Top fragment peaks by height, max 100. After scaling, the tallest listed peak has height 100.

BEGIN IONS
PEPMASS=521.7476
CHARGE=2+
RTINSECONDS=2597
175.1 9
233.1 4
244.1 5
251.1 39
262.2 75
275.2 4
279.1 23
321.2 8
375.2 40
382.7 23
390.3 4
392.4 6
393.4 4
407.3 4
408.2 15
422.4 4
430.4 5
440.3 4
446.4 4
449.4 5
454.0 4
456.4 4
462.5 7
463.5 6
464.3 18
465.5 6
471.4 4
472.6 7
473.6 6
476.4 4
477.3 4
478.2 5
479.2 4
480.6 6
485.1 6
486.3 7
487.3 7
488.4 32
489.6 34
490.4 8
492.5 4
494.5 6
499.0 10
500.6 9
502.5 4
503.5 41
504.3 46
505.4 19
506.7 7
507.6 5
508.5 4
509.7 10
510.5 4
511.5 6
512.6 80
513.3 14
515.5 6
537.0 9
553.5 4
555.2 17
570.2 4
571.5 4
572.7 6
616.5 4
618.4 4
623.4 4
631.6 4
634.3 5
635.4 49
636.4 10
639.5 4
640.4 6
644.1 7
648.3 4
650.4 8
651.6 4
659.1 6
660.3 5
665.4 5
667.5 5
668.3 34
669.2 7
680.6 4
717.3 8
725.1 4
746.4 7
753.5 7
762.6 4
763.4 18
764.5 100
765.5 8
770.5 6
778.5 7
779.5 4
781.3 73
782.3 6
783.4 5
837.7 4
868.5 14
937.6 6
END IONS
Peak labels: 175.1: y1 +R, 262.2: y2 +S, 375.2: y3 +L, 488.4: y4 +L, 635.4: y5 +M(ox), 764.5: y6 +E, 382.7: y6++, 464.3: y7++ +Y, 279.1: b2 +DY, 408.2: b3 +E, 555.2: b4 +M(ox), 668.3: b5 +L, 781.3: b6 +L, 868.5: b7 +S, 244.1: y2-H2O, 618.4: y5-NH3, 746.4: y6-H2O, 390.3: b3-H2O, 650.4: b5-H2O, 763.4: b6-H2O, 251.1: a2, 512.6: p-H2O++, 636.4: y5 iso1, 651.6: b5-H2O iso1, 669.2: b5 iso1, 765.5: y6 iso1, 782.3: b6 iso1
Proposed sequence: DYEM(ox)LLSR
Probability: 99%
Calculated mass: 1041.4801 Da; Mass error: +0.5 ppm; Matched intensity: 58%; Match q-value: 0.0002

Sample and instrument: Differential ultracentrifugation (10 000 S and 100 S), protein extraction, SDS-PAGE with 10 slices per lane, in-gel trypsin digestion, C18 ZipTip cleanup, Easy-nLC II nano-HPLC with LTQ Orbitrap Velos MS/MS. For digestion, trypsin was used. Precursors were fragmented using CID; instrument: LTQ Orbitrap Velos. Expect fragment mass errors of up to 0.5 m/z.